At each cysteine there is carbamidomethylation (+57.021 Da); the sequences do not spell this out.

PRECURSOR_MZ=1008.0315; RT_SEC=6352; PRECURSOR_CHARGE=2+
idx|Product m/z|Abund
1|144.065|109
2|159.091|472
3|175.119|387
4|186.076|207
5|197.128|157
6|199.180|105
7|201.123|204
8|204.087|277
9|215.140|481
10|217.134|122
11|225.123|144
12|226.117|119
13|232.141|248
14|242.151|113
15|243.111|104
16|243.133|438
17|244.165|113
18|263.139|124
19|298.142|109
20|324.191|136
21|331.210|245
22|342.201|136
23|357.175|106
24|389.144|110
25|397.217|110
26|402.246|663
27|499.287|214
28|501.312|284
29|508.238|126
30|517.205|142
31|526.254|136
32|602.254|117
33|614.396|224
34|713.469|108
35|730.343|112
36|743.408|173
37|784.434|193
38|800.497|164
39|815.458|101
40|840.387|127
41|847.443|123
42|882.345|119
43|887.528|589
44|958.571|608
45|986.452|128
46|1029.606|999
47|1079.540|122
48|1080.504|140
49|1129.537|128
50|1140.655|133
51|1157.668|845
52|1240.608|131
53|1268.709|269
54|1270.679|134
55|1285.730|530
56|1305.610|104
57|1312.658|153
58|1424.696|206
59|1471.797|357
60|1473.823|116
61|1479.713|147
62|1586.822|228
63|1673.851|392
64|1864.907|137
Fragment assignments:
| m/z | ion |
|---|---|
| 175.119 | y1 |
| 232.141 | y2 |
| 331.210 | y3 |
| 402.246 | y4 |
| 501.312 | y5 |
| 614.396 | y6 |
| 713.469 | y7 |
| 800.497 | y8 |
| 887.528 | y9 |
| 958.571 | y10 |
| 1029.606 | y11 |
| 1157.668 | y12 |
| 1285.730 | y13 |
| 1471.797 | y14 |
| 1586.822 | y15 |
| 1673.851 | y16 |
| 243.133 | b2 |
| 342.201 | b3 |
| 730.343 | b6 |
| 986.452 | b8 |
| 1140.655 | y12-NH3 |
| 1268.709 | y13-NH3 |
| 225.123 | b2-H2O |
| 324.191 | b3-H2O |
| 526.254 | b5-H2O |
| 840.387 | b7-H2O |
| 215.140 | a2 |
| 389.144 | int. SDW |
| 517.205 | int. SDWQ |
| 159.091 | W immonium |
Top hit: ELVSDWQQAASSVLVAVGR
Confidence: 99%
Modifications: none | Elemental formula: C88H143N25O29 | Calculated mass: 2014.0484 Da | Mass error: +0.0 ppm | Residues whose order the peaks leave open: E1-L2

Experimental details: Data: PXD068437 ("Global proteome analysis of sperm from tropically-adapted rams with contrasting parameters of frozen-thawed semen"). Organism(s): Ovis aries. Conditions of this sample: strain: hair sheep. The peptides come from proteins digested with trypsin. The peptides were measured on Q Exactive Plus.